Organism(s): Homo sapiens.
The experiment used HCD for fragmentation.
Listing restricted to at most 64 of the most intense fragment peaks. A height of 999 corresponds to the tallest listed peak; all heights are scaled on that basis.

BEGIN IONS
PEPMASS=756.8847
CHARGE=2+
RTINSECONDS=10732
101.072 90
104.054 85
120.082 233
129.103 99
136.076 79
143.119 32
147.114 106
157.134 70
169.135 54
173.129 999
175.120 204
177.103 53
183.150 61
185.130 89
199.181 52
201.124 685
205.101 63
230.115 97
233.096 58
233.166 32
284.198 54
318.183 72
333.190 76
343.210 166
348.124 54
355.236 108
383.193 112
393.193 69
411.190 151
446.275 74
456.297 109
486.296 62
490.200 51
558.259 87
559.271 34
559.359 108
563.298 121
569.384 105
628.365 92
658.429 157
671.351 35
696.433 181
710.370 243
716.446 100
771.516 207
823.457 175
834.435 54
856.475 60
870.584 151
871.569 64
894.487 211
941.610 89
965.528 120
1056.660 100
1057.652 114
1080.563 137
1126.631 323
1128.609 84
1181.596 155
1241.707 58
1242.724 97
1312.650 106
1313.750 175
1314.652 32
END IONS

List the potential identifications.
TVMTDAAIFAVMSR, 99%

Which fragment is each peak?
| m/z | ion |
|---|---|
| 104.05 | Imm-M |
| 120.08 | Imm-F |
| 157.13 | internal AI-CO |
| 173.13 | a2 |
| 175.12 | y1 |
| 185.13 | internal AI |
| 201.12 | b2 |
| 205.10 | internal MT-CO |
| 233.10 | internal MT |
| 318.18 | internal FAV |
| 348.12 | internal MTD |
| 393.19 | y3 |
| 563.30 | y5 |
| 710.37 | y6 |
| 823.46 | y7 |
| 894.49 | y8 |
| 965.53 | y9 |
| 1080.56 | y10 |
| 1181.60 | y11 |
| 1312.65 | y12 |